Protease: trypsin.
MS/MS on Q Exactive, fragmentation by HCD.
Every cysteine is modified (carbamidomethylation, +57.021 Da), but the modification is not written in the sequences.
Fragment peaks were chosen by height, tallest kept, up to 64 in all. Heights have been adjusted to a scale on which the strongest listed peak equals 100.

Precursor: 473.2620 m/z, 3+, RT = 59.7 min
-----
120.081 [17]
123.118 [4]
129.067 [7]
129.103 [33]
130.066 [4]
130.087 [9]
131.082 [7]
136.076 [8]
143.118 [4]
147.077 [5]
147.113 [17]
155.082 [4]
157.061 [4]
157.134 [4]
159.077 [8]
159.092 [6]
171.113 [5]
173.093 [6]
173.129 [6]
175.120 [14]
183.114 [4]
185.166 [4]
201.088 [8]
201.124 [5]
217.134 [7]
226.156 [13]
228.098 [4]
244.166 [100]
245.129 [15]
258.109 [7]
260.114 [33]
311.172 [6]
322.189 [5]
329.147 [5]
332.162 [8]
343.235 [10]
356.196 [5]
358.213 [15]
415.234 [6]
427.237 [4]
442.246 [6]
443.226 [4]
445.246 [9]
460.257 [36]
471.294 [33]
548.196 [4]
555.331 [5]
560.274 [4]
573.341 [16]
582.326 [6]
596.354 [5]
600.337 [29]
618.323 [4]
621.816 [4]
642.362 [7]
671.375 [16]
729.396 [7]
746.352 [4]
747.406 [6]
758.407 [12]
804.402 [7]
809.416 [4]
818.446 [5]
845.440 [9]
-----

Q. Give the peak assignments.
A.
147.113 y1
244.166 y2
343.235 y3
471.294 y5
600.337 y6
671.375 y7
758.407 y8
845.440 y9
460.257 b4
573.341 b5
747.406 b7
818.446 b8
129.103 y1-H2O
130.087 y1-NH3
226.156 y2-H2O
582.326 y6-H2O
442.246 b4-H2O
443.226 b4-NH3
555.331 b5-H2O
642.362 b6-H2O
729.396 b7-H2O
129.067 int. GA
131.082 int. SA-CO
143.118 int. AV-CO
159.077 int. SA
171.113 int. AV
173.093 int. AE-CO
173.129 int. LS-CO
183.114 int. LS-H2O
201.088 int. AE
201.124 int. LS
217.134 int. PF-CO
245.129 int. PF
258.109 int. AEG
329.147 int. AEGA
332.162 int. SPF
358.213 int. PFL
445.246 int. SPFL
120.081 imm. F

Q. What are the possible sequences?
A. KSPFLSSAEGAVPK
Est. probability: 0.99

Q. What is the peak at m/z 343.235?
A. m/z 343.235 is identified as y3, representing the last 3 residues (VPK), charge 1+.

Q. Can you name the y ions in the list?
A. y1, y2, y3, y5, y6, y7, y8 and y9.